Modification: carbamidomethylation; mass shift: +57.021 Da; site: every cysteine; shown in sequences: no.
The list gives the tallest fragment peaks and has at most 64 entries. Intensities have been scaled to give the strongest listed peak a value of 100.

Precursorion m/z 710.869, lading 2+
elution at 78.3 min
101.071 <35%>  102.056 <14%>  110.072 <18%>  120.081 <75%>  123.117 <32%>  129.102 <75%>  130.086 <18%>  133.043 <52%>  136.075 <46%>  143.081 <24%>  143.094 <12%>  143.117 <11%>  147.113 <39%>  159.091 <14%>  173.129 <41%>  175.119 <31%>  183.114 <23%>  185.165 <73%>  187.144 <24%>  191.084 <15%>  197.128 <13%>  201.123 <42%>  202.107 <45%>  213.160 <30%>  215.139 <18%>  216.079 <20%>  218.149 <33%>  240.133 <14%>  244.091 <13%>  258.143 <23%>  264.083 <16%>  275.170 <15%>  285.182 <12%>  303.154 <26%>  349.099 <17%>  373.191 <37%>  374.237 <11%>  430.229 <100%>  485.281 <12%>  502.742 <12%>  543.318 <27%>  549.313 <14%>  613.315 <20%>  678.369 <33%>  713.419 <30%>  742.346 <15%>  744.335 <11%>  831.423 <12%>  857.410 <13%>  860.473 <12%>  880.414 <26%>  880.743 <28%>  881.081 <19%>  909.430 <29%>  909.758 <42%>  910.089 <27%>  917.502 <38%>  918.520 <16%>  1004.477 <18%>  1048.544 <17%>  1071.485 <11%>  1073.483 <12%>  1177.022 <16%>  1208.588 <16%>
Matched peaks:
147.113,y1
218.149,y2
430.229,y4
543.318,y5
713.419,y7
917.502,y9
1048.544,y10
1208.588,y11
213.160,b2
373.191,b3
129.102,y1-H2O
130.086,y1-NH3
201.123,y2-NH3
185.165,a2
349.099,int. CMG
120.081,imm F
133.043,imm C(cam)
Best candidate: LVCMGFGILPDAK
How sure: confident
Modified residues: only the fixed ones
Theoretical neutral mass: 1419.7254 Da
Matched intensity: 43%
Source protein: UBL3-like ubiquitin domain-containing protein (Esi_0441_0017, D7G185)
Protein positions: 71-83
Taxon: Ectocarpus siliculosus
Measured neutral mass: 1419.723 Da

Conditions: The sample is from Ectocarpus siliculosus. Sample conditions: strain: Ec32; material: histones from isolated nuclei; extract: acid-extracted histones, SDS-PAGE gel band, protease digest. Digestion of the proteins employed trypsin. Measured on Q Exactive HF-X (HCD).